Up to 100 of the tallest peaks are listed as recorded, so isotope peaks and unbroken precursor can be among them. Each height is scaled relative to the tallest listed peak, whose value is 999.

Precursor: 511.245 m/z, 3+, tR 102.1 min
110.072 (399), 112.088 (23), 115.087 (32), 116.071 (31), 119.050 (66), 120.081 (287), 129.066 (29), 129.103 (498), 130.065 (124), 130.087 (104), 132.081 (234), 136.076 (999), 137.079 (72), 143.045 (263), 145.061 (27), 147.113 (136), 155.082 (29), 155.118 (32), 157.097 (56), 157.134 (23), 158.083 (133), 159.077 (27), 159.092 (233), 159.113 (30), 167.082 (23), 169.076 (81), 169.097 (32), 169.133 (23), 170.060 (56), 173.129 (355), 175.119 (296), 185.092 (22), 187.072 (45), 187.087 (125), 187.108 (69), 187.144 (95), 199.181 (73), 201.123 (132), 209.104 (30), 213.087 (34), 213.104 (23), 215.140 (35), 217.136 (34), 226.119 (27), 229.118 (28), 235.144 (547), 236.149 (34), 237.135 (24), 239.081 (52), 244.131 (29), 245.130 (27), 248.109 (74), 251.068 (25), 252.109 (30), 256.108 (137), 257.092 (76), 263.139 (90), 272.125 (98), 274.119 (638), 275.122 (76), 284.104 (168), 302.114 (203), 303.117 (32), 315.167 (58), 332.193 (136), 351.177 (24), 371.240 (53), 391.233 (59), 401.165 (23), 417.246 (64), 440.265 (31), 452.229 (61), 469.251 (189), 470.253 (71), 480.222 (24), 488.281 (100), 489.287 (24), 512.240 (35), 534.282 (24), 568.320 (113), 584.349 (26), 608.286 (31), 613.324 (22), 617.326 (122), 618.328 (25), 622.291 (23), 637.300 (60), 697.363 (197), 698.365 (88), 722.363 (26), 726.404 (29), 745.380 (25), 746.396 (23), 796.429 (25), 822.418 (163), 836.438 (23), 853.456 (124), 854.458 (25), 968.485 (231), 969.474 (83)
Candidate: N[Deamidated]WYVDGVEVHNAK, 99%
Monoisotopic mass: 1530.7103 Da
Matched intensity: 58%
Fragment annotation:
ion	m/z
y1 +K	147.113
y3 +NA	332.193
y4 +H	469.251
y5 +V	568.320
y6 +E	697.363
y7 +V	796.429
y8 +G	853.456
y9 +D	968.485
y10++ +V	534.282
b2 +N[Deamidated]W	302.114
y1-H2O	129.103
y1-NH3	130.087
y2-NH3	201.123
y3-NH3	315.167
y4-NH3	452.229
b2-H2O	284.104
a2	274.119
internal GV	157.097
internal VE	229.118
internal YV-CO	235.144
internal VH	237.135
internal HN	252.109
internal YV	263.139
internal VDG	272.125
internal VHN	351.177
internal DGVE	401.165
internal EVHN	480.222
Imm-H	110.072
Imm-Y	136.076
Imm-W	159.092
Imm-Y iso1	137.079
internal YV-CO iso1	236.149
a2 iso1	275.122
b2 iso1	303.117
y4 iso1	470.253
y6 iso1	698.365
y8 iso1	854.458

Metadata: Sample organism: Homo sapiens. Experimental condition: material: colon mucosa biopsy (sigmoid); clinical group: ulcerative colitis (non-inflamed tissue); method: nanoLC C18, Q Exactive Plus, positive DDA, label-free. The method of fragmentation was HCD.